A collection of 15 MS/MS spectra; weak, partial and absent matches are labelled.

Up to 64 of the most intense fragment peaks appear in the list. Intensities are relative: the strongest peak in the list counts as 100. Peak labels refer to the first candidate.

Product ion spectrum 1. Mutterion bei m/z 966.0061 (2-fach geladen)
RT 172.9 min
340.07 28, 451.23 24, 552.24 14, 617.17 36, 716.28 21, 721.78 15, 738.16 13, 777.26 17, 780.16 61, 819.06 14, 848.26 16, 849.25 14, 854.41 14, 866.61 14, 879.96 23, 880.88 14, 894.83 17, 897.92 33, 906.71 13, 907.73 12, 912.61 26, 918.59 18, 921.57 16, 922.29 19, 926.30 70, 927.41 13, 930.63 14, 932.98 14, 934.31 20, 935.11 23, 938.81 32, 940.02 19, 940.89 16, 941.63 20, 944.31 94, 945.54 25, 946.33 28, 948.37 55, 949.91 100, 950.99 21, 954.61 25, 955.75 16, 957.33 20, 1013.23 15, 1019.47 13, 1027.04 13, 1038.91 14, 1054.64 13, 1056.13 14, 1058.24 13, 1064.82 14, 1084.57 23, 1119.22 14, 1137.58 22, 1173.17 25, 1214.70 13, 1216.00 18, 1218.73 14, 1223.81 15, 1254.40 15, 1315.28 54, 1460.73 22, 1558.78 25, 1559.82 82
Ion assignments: -
Top candidate: no confident match

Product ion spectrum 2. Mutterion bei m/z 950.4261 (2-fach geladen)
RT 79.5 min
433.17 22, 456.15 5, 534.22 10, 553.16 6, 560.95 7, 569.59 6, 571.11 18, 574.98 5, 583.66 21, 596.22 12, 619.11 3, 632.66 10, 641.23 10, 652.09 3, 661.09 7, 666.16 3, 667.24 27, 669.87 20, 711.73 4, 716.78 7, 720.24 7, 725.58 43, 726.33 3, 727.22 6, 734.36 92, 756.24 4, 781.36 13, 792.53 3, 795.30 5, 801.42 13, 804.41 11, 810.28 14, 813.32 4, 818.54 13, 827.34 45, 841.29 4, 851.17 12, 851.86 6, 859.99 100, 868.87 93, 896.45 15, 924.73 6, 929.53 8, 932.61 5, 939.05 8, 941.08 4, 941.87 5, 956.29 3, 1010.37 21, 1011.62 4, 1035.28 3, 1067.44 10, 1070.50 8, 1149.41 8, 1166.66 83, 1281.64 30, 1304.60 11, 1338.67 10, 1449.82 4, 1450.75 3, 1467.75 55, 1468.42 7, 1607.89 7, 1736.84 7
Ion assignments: -
Top candidate: no confident match

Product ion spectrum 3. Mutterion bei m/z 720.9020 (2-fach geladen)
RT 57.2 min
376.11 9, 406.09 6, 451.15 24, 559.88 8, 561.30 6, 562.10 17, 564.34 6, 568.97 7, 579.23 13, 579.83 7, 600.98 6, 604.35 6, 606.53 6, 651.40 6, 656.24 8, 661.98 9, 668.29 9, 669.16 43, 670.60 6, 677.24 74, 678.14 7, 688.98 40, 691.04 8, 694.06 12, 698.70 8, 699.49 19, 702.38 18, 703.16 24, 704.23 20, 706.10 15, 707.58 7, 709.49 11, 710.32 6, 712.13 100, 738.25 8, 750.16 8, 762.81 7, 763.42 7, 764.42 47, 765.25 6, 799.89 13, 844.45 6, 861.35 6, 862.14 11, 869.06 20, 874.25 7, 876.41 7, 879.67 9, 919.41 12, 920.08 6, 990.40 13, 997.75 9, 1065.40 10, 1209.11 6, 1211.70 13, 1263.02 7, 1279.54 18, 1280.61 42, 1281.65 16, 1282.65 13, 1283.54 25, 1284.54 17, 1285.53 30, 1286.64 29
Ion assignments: 376.11 -> b1, 451.15 -> y1, 561.30 -> y2-18, 562.10 -> b3, 579.23 -> y2, 677.24 -> b4, 678.14 -> b4 M+1, 712.13 -> p-18^2, 764.42 -> y4, 765.25 -> y4 M+1, 844.45 -> b6-18, 861.35 -> y5-18, 990.40 -> b7, 1065.40 -> y7
Top candidate: [TMTpro]-AGEDGQQK[TMTpro] (confidence 80%)

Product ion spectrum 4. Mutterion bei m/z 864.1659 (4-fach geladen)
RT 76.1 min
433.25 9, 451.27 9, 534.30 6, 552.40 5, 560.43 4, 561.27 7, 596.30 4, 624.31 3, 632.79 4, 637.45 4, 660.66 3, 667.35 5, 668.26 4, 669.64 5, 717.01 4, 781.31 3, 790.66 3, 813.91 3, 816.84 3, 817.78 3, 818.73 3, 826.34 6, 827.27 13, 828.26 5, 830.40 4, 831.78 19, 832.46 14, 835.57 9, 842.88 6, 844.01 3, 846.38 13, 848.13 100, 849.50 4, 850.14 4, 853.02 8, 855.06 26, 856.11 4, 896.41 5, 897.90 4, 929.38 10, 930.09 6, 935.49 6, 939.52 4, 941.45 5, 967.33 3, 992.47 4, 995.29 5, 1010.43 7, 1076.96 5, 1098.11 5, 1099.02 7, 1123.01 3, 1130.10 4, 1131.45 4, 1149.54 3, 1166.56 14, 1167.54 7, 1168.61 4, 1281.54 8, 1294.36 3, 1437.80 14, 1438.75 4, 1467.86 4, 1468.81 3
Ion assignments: -
Top candidate: no reliable match

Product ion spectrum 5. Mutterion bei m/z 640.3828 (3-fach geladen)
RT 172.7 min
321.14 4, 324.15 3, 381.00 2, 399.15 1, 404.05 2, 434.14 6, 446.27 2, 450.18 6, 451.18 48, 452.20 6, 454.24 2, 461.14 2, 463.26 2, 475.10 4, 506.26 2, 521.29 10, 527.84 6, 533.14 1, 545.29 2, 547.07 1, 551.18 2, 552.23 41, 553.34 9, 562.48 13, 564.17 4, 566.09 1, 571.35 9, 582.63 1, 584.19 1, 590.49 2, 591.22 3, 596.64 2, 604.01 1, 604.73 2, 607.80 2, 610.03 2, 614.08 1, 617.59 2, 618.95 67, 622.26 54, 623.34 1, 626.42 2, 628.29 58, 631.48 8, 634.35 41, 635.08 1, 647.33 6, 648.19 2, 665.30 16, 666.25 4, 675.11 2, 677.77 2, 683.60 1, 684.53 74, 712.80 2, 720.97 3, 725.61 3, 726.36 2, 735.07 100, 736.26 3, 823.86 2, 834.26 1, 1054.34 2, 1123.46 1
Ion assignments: 404.05 -> b1, 434.14 -> y1-17, 451.18 -> y1, 452.20 -> y1 M+1, 454.24 -> b6-18^2, 463.26 -> b6^2, 527.84 -> b7^2, 552.23 -> y2, 553.34 -> y2 M+1, 562.48 -> b8-18^2, 571.35 -> b8^2, 618.95 -> b9-18^2, 628.29 -> b9^2, 634.35 -> p-18^3, 647.33 -> y3-18, 648.19 -> y3-18 M+1, 665.30 -> y3, 666.25 -> y3 M+1, 684.53 -> b10^2, 735.07 -> b11^2
Top candidate: [TMTpro]-VYSASLESLLTK[TMTpro] (confidence 90%)
Theoretical neutral mass: 1918.1272 Da
Cleavages seen: 7 of 11
Protein match: Myb-binding protein 1A (Mybbp1a, Q7TPV4)
Organism: Mus musculus
Residues whose order the peaks leave open: Y2-L6

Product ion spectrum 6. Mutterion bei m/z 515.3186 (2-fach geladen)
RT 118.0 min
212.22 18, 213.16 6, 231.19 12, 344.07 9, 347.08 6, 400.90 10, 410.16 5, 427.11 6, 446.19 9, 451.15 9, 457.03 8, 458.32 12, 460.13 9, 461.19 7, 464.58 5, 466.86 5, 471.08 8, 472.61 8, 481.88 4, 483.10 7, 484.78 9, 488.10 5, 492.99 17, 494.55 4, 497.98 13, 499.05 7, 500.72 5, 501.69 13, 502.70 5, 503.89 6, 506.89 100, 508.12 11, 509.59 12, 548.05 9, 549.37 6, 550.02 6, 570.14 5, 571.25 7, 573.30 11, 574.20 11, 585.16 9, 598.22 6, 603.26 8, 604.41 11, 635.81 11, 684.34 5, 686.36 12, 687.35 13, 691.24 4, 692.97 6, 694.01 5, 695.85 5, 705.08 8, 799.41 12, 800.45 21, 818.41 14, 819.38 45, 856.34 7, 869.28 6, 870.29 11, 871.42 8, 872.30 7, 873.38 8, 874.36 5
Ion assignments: -
Top candidate: no peptide assigned

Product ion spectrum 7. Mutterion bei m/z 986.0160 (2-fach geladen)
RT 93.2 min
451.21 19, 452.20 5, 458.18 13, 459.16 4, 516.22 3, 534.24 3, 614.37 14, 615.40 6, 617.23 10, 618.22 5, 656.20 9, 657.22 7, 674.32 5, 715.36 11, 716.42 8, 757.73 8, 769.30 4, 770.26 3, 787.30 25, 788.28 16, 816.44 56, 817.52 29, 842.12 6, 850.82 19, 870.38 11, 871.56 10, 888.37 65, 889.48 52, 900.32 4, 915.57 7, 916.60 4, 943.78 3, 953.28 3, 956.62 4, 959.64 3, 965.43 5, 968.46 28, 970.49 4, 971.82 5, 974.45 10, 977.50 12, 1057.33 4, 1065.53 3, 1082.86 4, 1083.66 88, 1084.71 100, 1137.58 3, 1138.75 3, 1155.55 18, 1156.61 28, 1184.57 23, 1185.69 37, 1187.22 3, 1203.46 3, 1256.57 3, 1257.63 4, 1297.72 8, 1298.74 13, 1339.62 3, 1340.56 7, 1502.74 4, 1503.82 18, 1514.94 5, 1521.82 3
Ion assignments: -
Top candidate: unidentified

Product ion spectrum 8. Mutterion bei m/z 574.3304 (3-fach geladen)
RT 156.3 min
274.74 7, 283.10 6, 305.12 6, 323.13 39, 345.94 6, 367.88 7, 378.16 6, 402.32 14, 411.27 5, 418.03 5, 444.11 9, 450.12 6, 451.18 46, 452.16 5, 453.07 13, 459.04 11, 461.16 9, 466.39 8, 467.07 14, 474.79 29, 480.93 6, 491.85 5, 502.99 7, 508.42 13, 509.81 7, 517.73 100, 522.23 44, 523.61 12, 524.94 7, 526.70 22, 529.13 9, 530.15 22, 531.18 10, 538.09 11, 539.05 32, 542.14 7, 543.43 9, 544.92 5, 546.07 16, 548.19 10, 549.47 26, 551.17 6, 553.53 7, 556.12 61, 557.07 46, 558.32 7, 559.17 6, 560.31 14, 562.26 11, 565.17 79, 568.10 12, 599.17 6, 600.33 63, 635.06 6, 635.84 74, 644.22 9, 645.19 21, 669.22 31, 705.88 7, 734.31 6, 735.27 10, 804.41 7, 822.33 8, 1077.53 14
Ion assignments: 444.11 -> b6-18^2, 451.18 -> y1, 452.16 -> y1 M+1, 453.07 -> b6^2, 459.04 -> y5^2, 517.73 -> b7-18^2, 522.23 -> y2, 526.70 -> b7^2, 600.33 -> b8^2, 635.84 -> b9^2, 669.22 -> y3, 804.41 -> b5
Top candidate: [TMTpro]-AEEVATFFAK[TMTpro] (confidence 70%)

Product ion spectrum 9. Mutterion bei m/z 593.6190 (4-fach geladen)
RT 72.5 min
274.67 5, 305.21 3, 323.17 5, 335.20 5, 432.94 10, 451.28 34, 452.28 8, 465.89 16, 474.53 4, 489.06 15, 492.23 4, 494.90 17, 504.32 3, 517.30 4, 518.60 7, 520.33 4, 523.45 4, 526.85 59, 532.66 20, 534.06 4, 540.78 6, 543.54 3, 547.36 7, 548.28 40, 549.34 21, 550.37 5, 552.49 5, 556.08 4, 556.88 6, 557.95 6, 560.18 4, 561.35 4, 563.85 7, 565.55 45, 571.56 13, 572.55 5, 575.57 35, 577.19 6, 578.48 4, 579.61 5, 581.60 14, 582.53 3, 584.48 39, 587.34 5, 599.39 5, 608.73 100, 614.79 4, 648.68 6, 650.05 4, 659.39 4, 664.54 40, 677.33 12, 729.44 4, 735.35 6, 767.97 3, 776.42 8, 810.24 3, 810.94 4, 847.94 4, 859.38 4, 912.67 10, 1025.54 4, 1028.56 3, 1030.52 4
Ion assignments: 432.94 -> b6^3, 451.28 -> y1, 452.28 -> y1 M+1, 489.06 -> y6^2, 494.90 -> b8^3, 532.66 -> b9^3, 548.28 -> y2, 571.56 -> b5-18^2, 608.73 -> b11^3, 659.39 -> y3-18, 664.54 -> y9^2, 677.33 -> y3, 776.42 -> y4, 847.94 -> b10^2, 912.67 -> b11^2
Top candidate: [TMTpro]-K[TMTpro]PLPDHVSIVEPK[TMTpro] (confidence 80%)

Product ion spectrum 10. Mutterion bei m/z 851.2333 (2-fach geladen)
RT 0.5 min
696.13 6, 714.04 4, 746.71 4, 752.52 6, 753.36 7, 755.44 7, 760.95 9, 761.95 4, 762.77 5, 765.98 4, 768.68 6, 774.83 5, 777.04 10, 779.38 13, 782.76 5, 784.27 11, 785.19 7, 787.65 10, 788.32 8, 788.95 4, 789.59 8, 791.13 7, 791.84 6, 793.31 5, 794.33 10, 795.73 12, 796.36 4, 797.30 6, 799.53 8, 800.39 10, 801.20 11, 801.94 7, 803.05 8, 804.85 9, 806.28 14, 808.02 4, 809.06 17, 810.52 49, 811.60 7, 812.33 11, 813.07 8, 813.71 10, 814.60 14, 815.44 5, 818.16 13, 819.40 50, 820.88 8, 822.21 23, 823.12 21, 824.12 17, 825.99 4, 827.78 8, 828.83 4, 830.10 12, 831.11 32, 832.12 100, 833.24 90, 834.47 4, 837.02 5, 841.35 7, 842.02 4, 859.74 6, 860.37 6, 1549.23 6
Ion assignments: -
Top candidate: unknown

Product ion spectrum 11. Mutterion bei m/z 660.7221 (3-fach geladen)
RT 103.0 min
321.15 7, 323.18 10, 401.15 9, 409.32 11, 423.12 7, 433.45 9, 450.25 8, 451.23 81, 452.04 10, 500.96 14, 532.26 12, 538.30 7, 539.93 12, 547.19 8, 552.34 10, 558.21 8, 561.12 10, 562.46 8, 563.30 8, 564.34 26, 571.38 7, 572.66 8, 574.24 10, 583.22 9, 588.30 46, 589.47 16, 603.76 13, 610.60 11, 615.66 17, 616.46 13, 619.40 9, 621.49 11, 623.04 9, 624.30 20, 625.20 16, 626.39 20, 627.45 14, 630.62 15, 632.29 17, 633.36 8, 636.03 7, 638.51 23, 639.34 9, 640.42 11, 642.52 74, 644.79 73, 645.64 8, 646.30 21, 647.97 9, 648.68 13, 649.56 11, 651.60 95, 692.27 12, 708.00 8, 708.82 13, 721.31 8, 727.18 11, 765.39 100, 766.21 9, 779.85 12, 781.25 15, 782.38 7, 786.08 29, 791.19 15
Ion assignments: 451.23 -> y1, 452.04 -> y1 M+1, 547.19 -> b2, 564.34 -> y2, 588.30 -> b8^2, 644.79 -> b9^2, 692.27 -> y3, 765.39 -> b11^2
Top candidate: [TMTpro]-EIDEVGDLLQLK[TMTpro] (confidence 60%)

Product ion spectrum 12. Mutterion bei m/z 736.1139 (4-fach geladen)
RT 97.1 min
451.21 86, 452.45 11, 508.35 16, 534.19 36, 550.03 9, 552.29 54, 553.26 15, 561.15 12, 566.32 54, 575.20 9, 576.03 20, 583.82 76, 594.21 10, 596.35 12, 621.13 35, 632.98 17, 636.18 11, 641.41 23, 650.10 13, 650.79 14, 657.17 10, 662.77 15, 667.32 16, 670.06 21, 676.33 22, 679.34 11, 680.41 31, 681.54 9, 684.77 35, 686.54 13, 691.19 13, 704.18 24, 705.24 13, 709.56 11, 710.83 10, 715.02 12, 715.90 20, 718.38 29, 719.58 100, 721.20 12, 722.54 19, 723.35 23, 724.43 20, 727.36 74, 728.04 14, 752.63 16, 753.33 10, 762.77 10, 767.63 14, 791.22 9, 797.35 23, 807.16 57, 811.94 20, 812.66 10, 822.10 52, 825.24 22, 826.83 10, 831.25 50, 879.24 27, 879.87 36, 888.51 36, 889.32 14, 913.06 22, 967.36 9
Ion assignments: -
Top candidate: not identified

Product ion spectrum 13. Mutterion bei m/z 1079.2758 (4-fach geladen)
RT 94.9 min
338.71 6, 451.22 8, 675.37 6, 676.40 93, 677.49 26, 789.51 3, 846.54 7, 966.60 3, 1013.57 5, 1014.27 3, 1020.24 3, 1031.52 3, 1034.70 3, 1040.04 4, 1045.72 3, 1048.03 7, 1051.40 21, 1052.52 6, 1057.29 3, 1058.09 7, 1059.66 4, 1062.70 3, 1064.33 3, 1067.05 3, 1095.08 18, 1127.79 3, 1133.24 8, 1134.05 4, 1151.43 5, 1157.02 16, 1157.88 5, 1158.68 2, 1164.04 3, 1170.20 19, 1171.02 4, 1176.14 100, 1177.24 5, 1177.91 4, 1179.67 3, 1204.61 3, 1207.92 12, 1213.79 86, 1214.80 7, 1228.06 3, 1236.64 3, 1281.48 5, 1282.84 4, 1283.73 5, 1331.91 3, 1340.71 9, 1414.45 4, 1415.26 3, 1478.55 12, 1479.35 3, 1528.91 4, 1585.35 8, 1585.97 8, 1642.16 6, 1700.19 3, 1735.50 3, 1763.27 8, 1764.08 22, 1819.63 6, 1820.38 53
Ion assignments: 451.22 -> y1, 676.40 -> y3, 677.49 -> y3 M+1, 789.51 -> y4, 846.54 -> y5, 1051.40 -> y16^2 or b29-18^3, 1095.08 -> b30^3, 1157.02 -> b32^3, 1170.20 -> b33-18^3 or b33-17^3, 1207.92 -> y31^3 or b34-18^3, 1213.79 -> b34^3, 1236.64 -> y20^2, 1281.48 -> b12, 1283.73 -> b24^2, 1340.71 -> b25^2, 1478.55 -> b27^2, 1528.91 -> b28^2, 1585.35 -> b29^2, 1763.27 -> b33^2
Top candidate: [Acetyl]-ATEHVNGNGTEEPM[Oxidation]DTTSAVIHSENFQTLLDAGLPQK[TMTpro] (confidence 90%)
Theoretical neutral mass: 4313.0719 Da
Cleavages seen: 12 of 36
Protein match: Heterogeneous nuclear ribonucleoprotein Q (Syncrip, Q7TMK9)
Organism: Mus musculus
Residues whose order the peaks leave open: A1-E12, P13-T17, S18-E24, F26-Q27, D31-A32, P35-Q36

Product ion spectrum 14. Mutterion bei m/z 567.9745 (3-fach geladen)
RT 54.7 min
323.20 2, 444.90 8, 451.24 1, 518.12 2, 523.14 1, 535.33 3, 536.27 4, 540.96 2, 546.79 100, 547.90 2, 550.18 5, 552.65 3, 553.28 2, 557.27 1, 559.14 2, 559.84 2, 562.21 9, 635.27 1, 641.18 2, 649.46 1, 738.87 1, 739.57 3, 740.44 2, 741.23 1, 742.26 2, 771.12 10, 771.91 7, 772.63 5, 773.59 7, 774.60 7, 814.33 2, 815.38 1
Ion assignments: 444.90 -> b5^2, 552.65 -> b7^2
Top candidate: [TMTpro]-TRPNDSEM[Oxidation]K[TMTpro] (confidence 90%)
Theoretical neutral mass: 1700.9013 Da
Cleavages seen: 2 of 8
Protein match: Myb-binding protein 1A (Mybbp1a, Q7TPV4)
Organism: Mus musculus
Residues whose order the peaks leave open: T1-D5, S6-E7, M8-K9

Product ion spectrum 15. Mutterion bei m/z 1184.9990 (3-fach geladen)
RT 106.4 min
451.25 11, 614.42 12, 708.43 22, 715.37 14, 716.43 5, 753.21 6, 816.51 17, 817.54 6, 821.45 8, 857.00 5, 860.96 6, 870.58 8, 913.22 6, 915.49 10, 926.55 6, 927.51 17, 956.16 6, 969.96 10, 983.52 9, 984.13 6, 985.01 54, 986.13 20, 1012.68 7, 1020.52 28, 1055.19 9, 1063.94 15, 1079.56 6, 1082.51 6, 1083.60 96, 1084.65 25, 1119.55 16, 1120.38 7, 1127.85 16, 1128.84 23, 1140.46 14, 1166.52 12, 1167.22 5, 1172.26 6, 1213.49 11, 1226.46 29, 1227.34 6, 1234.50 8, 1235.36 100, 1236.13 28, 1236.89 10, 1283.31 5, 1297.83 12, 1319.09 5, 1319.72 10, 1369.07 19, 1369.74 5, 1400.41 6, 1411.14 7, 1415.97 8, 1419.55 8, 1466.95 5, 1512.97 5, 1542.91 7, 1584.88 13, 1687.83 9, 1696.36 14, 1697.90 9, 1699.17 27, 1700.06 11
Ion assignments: 451.25 -> y1, 614.42 -> y2, 708.43 -> b7^2, 715.37 -> y3, 716.43 -> y3 M+1, 816.51 -> y4, 817.54 -> y4 M+1, 821.45 -> b9^2, 915.49 -> y5, 927.51 -> b11^2, 983.52 -> b6, 985.01 -> b12^2, 1020.52 -> b13^2, 1055.19 -> b14-18^2, 1063.94 -> b14^2, 1083.60 -> y7, 1084.65 -> y7 M+1, 1119.55 -> b15-18^2, 1128.84 -> b15^2, 1235.36 -> b17^2, 1297.83 -> y9, 1319.72 -> b19^2, 1369.74 -> b20^2, 1415.97 -> b7, 1512.97 -> b8, 1542.91 -> b23-18^2, 1584.88 -> y12
Top candidate: [TMTpro]-TFTVTEK[TMTpro]PEVIDASELTPAVTTYK[TMTpro] (confidence 99%)
Theoretical neutral mass: 3551.9796 Da
Cleavages seen: 15 of 23
Protein match: Immunoglobulin G-binding protein G (spg, P06654)
Organism: Streptococcus sp.
Residues whose order the peaks leave open: T1-E6, V10-I11, L16-T17, P18-A19

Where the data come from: Sampled organism(s): Mus musculus. Sample details: strain: E14 embryonic stem cells, DPY30-mAID; material: cells; extract: immunoprecipitate; mixed conditions: vehicle (DMSO) 0 h and auxin 8 h; anti-RNA polymerase II and IgG control pull-downs. Digestion was done with trypsin. Which instrument and fragmentation? Orbitrap Fusion Lumos and CID. Low-resolution MS/MS; allow 0.5 m/z on fragment masses.